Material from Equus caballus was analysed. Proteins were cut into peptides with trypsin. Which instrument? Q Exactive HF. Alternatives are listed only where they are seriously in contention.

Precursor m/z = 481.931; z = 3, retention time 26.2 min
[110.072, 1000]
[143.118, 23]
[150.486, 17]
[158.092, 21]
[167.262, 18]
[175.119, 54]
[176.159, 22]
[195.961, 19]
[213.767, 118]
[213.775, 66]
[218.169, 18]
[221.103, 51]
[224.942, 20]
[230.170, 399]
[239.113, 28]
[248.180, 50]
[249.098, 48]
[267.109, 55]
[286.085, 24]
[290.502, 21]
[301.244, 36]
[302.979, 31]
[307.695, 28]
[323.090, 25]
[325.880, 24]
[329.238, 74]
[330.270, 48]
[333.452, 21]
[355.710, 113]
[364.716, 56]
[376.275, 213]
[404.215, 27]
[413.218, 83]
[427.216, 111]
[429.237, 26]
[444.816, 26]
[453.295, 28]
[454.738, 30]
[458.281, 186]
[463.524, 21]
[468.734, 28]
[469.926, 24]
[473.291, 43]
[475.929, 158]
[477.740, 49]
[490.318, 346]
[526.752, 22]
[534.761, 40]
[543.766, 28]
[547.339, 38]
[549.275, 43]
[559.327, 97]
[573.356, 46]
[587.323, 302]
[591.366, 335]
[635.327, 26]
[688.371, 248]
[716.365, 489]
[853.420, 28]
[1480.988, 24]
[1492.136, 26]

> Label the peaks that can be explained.
110.072 (imm H); 221.103 (internal HT-H2O); 230.170 (whole tag); 239.113 (internal HT); 249.098 (internal EH-H2O); 267.109 (internal EH); 301.244 (a1); 329.238 (b1); 355.710 (y4-H2O 2+); 364.716 (y4 2+); 376.275 (y1); 427.216 (b5 2+); 429.237 (y5 2+); 458.281 (b2); 468.734 (b6-H2O 2+); 473.291 (y2-NH3); 475.929 (p-H2O 3+); 477.740 (b6 2+); 490.318 (y2); 534.761 (b7 2+); 549.275 (y7-H2O 2+); 559.327 (a3); 573.356 (y3-H2O); 587.323 (b3); 591.366 (y3); 688.371 (a4); 716.365 (b4); 853.420 (b5)

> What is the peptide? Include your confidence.
1. (tmt)-VEEEHTNK(tmt) (very strong, 99%)